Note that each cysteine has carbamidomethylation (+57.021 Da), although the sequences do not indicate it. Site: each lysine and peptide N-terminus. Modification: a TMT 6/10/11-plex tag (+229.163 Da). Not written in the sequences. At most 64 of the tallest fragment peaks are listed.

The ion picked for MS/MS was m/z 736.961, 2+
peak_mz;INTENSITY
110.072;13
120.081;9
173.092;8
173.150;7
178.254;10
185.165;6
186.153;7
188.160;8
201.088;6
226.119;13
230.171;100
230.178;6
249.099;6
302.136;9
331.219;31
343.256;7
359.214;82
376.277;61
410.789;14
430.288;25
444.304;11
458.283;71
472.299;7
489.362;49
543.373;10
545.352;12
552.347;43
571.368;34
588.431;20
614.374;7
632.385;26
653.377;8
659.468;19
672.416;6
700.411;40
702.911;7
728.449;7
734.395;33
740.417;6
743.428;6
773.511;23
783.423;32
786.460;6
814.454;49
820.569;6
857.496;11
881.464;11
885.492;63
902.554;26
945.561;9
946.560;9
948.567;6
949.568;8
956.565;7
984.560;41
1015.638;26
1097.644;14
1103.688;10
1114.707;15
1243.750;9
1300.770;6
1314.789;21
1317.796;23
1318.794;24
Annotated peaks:
m/z 230.17: cleaved tag
m/z 331.22: a1
m/z 359.21: b1
m/z 376.28: y1
m/z 430.29: a2
m/z 458.28: b2
m/z 489.36: y2
m/z 543.37: a3
m/z 571.37: b3
m/z 588.43: y3
m/z 659.47: y4
m/z 672.42: a4
m/z 700.41: b4
m/z 728.45: precursor-NH3^2
m/z 773.51: y5
m/z 786.46: a5
m/z 814.45: b5
m/z 857.50: a6
m/z 885.49: b6
m/z 902.55: y6
m/z 956.57: a7
m/z 984.56: b7
m/z 1015.64: y7
m/z 1097.64: b8
m/z 1114.71: y8
Top candidate: EVIQ(+0.98)NAVLK
How sure: 99%
Next best: n/a
Formula: C61[13C]8H119N13[15N]2O19; Backbone bonds with an ion: 8 of 8; From protein: Putative septation protein SpoVG (spoVG, B8FY54); Taxon: Desulfitobacterium hafniense

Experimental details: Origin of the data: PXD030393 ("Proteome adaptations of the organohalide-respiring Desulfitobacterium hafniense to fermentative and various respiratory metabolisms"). Sample: Desulfitobacterium hafniense DCB-2. Experimental condition: strain: DCB-2; material: cells; extract: OFF-Gel peptide fraction; fraction: 02. Proteolysis was carried out with trypsin. Mass spectrometer Orbitrap Fusion Lumos, fragmentation HCD.